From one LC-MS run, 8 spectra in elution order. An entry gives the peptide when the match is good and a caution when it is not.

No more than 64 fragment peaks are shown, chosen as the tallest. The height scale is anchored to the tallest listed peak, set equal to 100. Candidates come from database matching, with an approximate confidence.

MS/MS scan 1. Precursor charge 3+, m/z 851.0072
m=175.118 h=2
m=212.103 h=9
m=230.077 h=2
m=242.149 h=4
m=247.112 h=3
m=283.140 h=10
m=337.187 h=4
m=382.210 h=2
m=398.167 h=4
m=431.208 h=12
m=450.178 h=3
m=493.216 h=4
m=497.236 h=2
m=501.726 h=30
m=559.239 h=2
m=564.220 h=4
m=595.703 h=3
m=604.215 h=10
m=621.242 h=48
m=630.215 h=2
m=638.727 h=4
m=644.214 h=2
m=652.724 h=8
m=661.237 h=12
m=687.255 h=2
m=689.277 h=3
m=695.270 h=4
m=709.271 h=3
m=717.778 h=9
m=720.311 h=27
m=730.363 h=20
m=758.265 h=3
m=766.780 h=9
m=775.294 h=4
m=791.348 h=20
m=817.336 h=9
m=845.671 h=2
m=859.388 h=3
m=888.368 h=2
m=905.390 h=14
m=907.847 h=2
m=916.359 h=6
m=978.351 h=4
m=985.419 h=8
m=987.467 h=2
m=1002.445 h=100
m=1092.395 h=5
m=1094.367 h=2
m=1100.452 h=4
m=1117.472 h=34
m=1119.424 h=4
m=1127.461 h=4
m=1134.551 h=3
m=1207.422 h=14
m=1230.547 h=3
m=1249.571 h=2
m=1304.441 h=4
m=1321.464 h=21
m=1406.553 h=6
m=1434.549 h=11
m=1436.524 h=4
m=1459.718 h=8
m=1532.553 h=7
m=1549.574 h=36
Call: LC[+58.0055]RPC[+58.0055]QC[+58.0055]NDNIDPNAVGNC[+58.0055]NR - 90%
Annotation:
1002.45 y9
621.24 y5
1549.57 b12
1117.47 y10
501.73 y9++
720.31 y6
1321.46 b10
791.35 y7
1207.42 b9
905.39 y8
431.21 b3
661.24 b10++
1434.55 b11
604.22 b9++
283.14 int(PNA)
766.78 b12-NH3++
212.10 int(PN)
817.34 b6
717.78 b11++
985.42 y9-NH3
652.72 b10-NH3++
1532.55 b12-NH3
916.36 b15++
1406.55 a11
1092.40 b8
978.35 b7
398.17 int(DPNA)
564.22 y4
493.22 y9-NH3++
775.29 b12++
1100.45 y10-NH3
1304.44 b10-NH3
689.28 b5
1230.55 y11
450.18 y3
595.70 b9-NH3++
709.27 b11-NH3++
247.11 a2
175.12 y1
382.21 int(PNAV)
559.24 y10++
888.37 y8-NH3
230.08 int(ND)
907.85 b15-NH3++

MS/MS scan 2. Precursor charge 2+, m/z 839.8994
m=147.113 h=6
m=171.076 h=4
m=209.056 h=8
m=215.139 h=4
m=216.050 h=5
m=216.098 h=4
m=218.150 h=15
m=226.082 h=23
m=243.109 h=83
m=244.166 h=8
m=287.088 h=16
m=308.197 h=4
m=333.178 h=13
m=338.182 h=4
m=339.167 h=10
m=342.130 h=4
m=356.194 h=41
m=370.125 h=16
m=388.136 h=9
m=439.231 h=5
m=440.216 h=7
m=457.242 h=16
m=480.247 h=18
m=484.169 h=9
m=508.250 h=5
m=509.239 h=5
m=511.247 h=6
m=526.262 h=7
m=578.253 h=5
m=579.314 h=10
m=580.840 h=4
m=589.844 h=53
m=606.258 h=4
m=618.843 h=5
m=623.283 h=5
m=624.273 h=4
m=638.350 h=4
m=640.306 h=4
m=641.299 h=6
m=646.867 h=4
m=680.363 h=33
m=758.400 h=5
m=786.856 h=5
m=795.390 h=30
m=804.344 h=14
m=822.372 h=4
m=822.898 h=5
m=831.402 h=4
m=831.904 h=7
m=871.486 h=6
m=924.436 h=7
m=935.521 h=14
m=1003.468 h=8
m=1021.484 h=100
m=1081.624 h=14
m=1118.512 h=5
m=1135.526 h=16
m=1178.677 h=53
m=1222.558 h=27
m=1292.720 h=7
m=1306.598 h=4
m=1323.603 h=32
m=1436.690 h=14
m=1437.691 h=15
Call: LEEASGATSAQIEMNK - 60%
Annotation:
1021.48 y9
1437.69 y14 13C
1436.69 y14
1003.47 y9-H2O
831.90 precursor-NH3++ 13C
511.25 y9++
147.11 y1
640.31 b7-H2O
831.40 precursor-NH3++
215.14 a2

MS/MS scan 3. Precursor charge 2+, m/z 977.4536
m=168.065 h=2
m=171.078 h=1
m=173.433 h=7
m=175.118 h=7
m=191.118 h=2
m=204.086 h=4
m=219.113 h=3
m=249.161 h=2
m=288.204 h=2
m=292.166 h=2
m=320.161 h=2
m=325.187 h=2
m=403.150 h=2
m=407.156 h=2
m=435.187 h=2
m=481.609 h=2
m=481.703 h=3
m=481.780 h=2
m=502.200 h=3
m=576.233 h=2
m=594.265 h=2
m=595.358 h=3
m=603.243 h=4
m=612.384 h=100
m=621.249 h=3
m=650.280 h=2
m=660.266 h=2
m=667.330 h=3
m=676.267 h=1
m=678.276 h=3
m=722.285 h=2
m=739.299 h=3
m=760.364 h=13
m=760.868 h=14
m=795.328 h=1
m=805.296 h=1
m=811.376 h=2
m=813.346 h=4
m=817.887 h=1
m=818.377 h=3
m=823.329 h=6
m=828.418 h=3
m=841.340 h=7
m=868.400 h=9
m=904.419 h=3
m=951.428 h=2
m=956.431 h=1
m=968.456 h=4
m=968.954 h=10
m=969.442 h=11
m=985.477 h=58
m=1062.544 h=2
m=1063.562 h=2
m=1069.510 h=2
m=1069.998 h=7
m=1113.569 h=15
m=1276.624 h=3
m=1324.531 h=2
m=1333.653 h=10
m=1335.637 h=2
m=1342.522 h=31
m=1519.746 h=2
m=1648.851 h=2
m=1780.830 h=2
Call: FATDGEGYKPC[+58.0055]DPQVIR - 90%
Annotation:
612.38 y5
985.48 y8
1342.52 b12
1113.57 y9
760.87 y13++ 13C
760.36 y13++
969.44 b9
1333.65 y11
968.95 precursor-NH3++
868.40 y15++
841.34 b8
175.12 y1
823.33 b8-H2O
968.46 precursor-H2O++
813.35 a8
603.24 b6-H2O
667.33 y11++
621.25 b6
1276.62 y10
678.28 b7
219.11 b2
502.20 int(KPC[+58.0055]D)
595.36 y5-NH3
1324.53 b12-H2O
292.17 a3
325.19 int(PQV)
435.19 b4
1519.75 y13
191.12 a2
320.16 b3
951.43 b9-H2O
660.27 b7-H2O
650.28 a7
403.15 int(TDGE)
407.16 int(GEGY)
288.20 y2
817.89 y14++

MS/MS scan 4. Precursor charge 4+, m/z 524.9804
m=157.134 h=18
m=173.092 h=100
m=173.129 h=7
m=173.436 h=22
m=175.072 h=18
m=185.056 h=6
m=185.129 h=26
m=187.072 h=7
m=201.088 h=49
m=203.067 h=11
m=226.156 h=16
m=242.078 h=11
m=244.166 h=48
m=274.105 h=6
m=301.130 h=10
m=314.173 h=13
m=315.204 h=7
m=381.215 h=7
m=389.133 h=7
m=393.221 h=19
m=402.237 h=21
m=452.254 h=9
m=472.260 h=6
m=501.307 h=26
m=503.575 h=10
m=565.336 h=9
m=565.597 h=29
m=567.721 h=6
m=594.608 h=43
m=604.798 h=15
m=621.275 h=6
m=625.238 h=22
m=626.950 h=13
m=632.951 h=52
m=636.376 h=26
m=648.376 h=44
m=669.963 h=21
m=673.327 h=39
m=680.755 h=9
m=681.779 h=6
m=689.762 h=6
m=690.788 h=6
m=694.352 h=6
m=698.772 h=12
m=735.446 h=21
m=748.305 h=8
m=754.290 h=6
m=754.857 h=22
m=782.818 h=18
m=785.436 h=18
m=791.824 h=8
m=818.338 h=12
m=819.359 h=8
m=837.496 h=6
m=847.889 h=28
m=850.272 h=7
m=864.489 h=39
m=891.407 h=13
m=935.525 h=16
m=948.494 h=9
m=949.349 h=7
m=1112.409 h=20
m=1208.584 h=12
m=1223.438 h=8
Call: AEDSGEYHC[+58.0055]VYHFVSAPK - 90%
Annotation:
173.09 a2
632.95 y16+++
201.09 b2
244.17 y2
648.38 y6
594.61 y15+++
673.33 y11++
565.60 y14+++
847.89 y14++
501.31 y5
754.86 y12++
402.24 y4
393.22 y7++
175.07 int(DS-CO)
785.44 y7
226.16 y2-H2O
604.80 y10++
891.41 y15++
1208.58 y10
203.07 int(DS)
301.13 int(YH)
503.58 y12+++
948.49 y8
315.20 y3
389.13 int(EDSG)
187.07 int(GE)
274.11 int(SGE)
185.06 int(DS-H2O)
Looks chimeric with: LAEVALAYAK (2+), giving b2 185.13, b3 314.17, y3 381.22, y4 452.25, y5 565.34, y6 636.38, y7 735.45, y8 864.49, y9 935.53

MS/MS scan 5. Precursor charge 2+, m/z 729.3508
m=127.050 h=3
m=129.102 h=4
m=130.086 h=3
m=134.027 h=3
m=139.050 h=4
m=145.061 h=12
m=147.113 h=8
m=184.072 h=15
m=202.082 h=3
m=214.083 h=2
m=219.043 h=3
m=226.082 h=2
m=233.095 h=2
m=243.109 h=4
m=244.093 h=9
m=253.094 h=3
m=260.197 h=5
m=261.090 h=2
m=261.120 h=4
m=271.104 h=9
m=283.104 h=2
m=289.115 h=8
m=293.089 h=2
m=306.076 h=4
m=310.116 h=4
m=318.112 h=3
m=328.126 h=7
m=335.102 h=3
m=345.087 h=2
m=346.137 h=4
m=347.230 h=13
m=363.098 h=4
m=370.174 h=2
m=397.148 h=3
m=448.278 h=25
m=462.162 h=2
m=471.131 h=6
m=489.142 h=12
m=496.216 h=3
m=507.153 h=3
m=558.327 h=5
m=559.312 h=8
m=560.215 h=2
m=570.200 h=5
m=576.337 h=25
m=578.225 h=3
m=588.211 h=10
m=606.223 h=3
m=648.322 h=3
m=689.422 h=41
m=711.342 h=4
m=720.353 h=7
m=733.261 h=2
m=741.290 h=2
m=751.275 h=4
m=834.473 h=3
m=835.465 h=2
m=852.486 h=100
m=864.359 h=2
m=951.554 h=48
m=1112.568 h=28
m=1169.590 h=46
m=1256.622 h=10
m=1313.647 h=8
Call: GSGSGC[+58.0055]VYLQTSLK - 90%
Annotation:
852.49 y7
951.55 y8
1169.59 y10
689.42 y6
1112.57 y9
448.28 y4
576.34 y5
184.07 b3-H2O
347.23 y3
145.06 b2
489.14 b6-H2O
588.21 b7-H2O
1256.62 y11
271.10 b4-H2O
147.11 y1
289.12 b4
559.31 y5-NH3
1313.65 y12
720.35 precursor-H2O++
328.13 b5-H2O
260.20 y2
558.33 y5-H2O
751.28 b8-H2O
306.08 int(SGC[+58.0055])
129.10 y1-H2O
346.14 b5
363.10 int(GSGC[+58.0055])
261.12 a4
578.23 a7
834.47 y7-H2O
202.08 b3
648.32 y12-H2O++
127.05 b2-H2O
507.15 b6
606.22 b7
130.09 y1-NH3
219.04 int(GC[+58.0055])
318.11 int(GC[+58.0055]V)
864.36 b9-H2O
233.10 int(C[+58.0055]V-CO)
835.47 y7-NH3
261.09 int(C[+58.0055]V)

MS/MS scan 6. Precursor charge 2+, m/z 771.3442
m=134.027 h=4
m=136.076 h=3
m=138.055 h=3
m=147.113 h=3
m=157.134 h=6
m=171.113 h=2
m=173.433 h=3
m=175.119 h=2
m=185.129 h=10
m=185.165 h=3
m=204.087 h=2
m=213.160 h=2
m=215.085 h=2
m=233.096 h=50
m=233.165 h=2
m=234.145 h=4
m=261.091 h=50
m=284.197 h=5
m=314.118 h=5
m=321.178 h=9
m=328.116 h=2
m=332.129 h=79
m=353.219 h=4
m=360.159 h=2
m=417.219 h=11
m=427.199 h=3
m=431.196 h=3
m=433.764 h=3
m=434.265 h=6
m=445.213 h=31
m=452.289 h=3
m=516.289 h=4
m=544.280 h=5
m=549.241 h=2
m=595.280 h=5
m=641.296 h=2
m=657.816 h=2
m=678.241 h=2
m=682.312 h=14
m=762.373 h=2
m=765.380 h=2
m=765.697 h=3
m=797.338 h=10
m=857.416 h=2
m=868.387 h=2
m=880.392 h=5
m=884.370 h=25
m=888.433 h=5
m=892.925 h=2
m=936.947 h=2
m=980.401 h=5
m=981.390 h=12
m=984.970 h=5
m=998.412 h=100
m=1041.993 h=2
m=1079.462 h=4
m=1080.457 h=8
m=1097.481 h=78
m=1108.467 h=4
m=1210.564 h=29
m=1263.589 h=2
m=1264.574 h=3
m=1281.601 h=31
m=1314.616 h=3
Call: C[+58.0055]VALVNSDSC[+58.0055]LSSK - 90%
Annotation:
998.41 y9
332.13 b3
1097.48 y10
261.09 b2
233.10 a2
1281.60 y12
445.21 b4
1210.56 y11
884.37 y8
682.31 y6
981.39 y9-NH3
417.22 a4
185.13 int(AL)
797.34 y7
321.18 y3
1080.46 y10-NH3
157.13 int(AL-CO)
434.27 y4
314.12 b3-H2O
544.28 b5
284.20 int(VAL)
980.40 y9-H2O
595.28 y5
516.29 a5
1079.46 y10-H2O
234.15 y2
134.03 a1
185.17 int(LV-CO)
427.20 b4-H2O
1264.57 y12-NH3
147.11 y1
549.24 y10++
213.16 int(LV)
1263.59 y12-H2O
171.11 int(VA)

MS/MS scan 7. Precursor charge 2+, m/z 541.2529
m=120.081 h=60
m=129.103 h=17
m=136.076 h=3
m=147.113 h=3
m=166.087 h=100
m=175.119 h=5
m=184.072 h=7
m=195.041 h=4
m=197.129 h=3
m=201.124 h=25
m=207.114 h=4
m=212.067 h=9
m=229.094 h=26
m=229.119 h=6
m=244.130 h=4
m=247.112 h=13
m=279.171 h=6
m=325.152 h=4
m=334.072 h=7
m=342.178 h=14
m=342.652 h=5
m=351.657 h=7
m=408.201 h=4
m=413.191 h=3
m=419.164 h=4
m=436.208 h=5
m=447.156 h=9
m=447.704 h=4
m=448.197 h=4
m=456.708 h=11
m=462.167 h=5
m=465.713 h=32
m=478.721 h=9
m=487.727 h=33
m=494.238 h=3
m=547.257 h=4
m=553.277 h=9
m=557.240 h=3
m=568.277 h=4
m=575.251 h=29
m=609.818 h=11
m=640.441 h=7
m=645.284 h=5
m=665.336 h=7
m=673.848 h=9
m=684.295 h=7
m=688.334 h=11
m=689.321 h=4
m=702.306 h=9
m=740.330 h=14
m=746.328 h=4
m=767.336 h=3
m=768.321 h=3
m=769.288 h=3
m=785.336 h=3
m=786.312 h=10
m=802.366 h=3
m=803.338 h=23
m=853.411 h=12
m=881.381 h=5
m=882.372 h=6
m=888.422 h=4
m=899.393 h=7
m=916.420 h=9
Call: NNLKDC[+58.0055]GLF - 90%
Annotation:
166.09 y1
120.08 immonium F
229.09 b2
803.34 b7
342.18 b3
740.33 y6
853.41 y7
786.31 b7-NH3
916.42 b8
447.16 int(DC[+58.0055]GL)
212.07 b2-NH3
899.39 b8-NH3
334.07 int(DC[+58.0055]G)
279.17 y2
462.17 int(KDC[+58.0055]G)
888.42 a8
325.15 b3-NH3
568.28 b5-NH3
244.13 int(KD)

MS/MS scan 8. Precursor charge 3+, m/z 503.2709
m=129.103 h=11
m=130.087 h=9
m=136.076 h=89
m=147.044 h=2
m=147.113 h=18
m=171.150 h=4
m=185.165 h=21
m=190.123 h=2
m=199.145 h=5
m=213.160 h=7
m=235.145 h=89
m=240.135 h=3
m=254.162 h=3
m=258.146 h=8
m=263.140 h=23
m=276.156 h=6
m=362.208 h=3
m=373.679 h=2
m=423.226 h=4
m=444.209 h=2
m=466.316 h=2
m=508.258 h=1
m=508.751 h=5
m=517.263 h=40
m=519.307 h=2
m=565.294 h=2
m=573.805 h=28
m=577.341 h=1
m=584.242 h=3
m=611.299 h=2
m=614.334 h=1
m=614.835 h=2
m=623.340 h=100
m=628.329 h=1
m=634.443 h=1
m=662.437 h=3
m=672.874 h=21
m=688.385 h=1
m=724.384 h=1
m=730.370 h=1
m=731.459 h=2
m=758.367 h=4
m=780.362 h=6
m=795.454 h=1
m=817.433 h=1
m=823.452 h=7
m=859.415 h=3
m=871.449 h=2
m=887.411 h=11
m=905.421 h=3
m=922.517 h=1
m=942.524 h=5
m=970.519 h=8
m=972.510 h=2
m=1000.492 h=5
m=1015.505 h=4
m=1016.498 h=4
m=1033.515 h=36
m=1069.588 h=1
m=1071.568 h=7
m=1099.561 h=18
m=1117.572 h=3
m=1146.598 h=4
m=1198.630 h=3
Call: YVVLPRPVC[+58.0055]FEK - 90%
Annotation:
623.34 y10++
136.08 immonium Y
235.15 a2
517.26 y8++
1033.52 y8
573.81 y9++
263.14 b2
672.87 y11++
185.17 int(VL-CO)
147.11 y1
129.10 y1-H2O
130.09 y1-NH3
258.15 y2-H2O
213.16 int(VL)
780.36 y6
276.16 y2
508.75 y8-NH3++
199.15 int(VV)
1016.50 y8-NH3
423.23 y3
171.15 int(VV-CO)
1146.60 y9
758.37 int(PRPVC[+58.0055]F)
1015.51 y8-H2O
254.16 int(PR)
362.21 b3
584.24 y4
466.32 int(VLPR)
611.30 int(PRPVC[+58.0055])
614.84 y10-H2O++ 13C
565.29 y9-NH3++
614.33 y10-H2O++
508.26 y8-H2O++

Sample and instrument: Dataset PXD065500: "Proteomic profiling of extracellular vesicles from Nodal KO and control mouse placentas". The biological material was derived from Mus musculus. Extracellular vesicles were isolated from embryonic day 10.5 placentas of control mice and mice with a uterine-specific Nodal knockout. Proteomes of the vesicles were compared to see whether they reflect impaired placentation and midgestational pregnancy complications. Recorded for this sample: material: placental extracellular vesicles; time: embryonic day 10.5; extract: size exclusion chromatography EVs, gel band. Proteins were subjected to digestion with trypsin. Acquisition instrument: Orbitrap Fusion.